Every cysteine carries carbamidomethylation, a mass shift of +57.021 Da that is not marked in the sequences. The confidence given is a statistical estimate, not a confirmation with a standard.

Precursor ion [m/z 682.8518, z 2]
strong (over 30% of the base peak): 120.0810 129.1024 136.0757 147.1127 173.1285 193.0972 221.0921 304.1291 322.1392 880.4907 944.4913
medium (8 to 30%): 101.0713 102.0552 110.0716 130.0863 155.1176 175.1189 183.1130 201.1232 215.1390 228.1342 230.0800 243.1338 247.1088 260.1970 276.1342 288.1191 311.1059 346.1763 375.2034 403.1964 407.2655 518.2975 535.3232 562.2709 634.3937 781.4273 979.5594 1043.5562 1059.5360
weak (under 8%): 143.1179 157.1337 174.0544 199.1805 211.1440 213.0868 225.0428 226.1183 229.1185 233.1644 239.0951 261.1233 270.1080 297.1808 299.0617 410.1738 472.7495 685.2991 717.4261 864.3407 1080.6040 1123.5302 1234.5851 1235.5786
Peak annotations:
147.1127 y1
260.1970 y2
407.2655 y3
535.3232 y4
634.3937 y5
781.4273 y6
944.4913 y7
472.7495 y7(2+)
1043.5562 y8
221.0921 b2
322.1392 b3
129.1024 y1-H2O
130.0863 y1-NH3
518.2975 y4-NH3
717.4261 y6-CH4SO
880.4907 y7-CH4SO
979.5594 y8-CH4SO
1080.6040 y9-CH4SO
304.1291 b3-H2O
403.1964 b4-H2O
193.0972 a2
173.1285 TV-CO internal
183.1130 TV-H2O internal
201.1232 TV internal
228.1342 VQ internal
247.1088 M(ox)V internal
276.1342 QF internal
311.1059 YM(ox) internal
375.2034 VQF internal
410.1738 VYM(ox) internal
101.0713 immonium Q
120.0810 immonium F
136.0757 immonium Y
ID: GYTVYM(ox)VQFLK 99%
Calculated monoisotopic mass: 1363.6846 Da | Error: +3.2 ppm | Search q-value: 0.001 | Stretches of unproven order: G1-Y2

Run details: Conditions of this sample: organism: SEM1b microbial consortium (Ruminiclostridium thermocellum, Coprothermobacter proteolyticus, Methanothermobacter thermautotrophicus and others); material: cells from culture; medium: spruce cellulose medium; time: 13 h. Protease used: trypsin. The mass spectrometer used was Q Exactive, with HCD as the fragmentation method.